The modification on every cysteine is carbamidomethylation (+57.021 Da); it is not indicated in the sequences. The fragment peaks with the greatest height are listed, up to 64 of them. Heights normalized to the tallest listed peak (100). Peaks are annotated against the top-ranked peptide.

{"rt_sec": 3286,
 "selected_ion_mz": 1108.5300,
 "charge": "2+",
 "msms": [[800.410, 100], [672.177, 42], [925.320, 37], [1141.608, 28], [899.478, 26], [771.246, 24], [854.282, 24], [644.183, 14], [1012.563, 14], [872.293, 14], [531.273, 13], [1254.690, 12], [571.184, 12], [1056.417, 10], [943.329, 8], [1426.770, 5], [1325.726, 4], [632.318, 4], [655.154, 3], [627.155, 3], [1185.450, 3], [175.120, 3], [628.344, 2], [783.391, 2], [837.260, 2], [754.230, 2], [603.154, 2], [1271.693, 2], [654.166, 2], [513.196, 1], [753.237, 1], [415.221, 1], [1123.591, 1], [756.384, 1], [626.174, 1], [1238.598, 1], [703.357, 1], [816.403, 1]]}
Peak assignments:
* 175.120 = y1+
* 531.273 = y5+
* 632.318 = y6+
* 703.357 = y7+
* 800.410 = y8+
* 899.478 = y9+
* 1012.563 = y10+
* 1141.608 = y11+
* 1254.690 = y12+
* 1325.726 = y13+
* 1426.770 = y14+
* 783.391 = y8-NH3+
* 1123.591 = y11-H2O+
* 513.196 = b5-H2O+
* 415.221 = int TAIE
First choice: QTGN(deam)ECVTAIEIVPATPAGMR
Estimated confidence: 0.40
Runners-up: Q(deam)TGNECVTAIEIVPATPAGMR (0.35); QTGNECVTAIEIVPATPAGMR with an M+1 precursor (0.10)
Source protein: Muscarinic acetylcholine receptor M4 (CHRM4, P08173)
Observed mass: 2215.045 Da

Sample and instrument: The sample comes from Homo sapiens. Digestion protease: trypsin. Precursors were fragmented using HCD.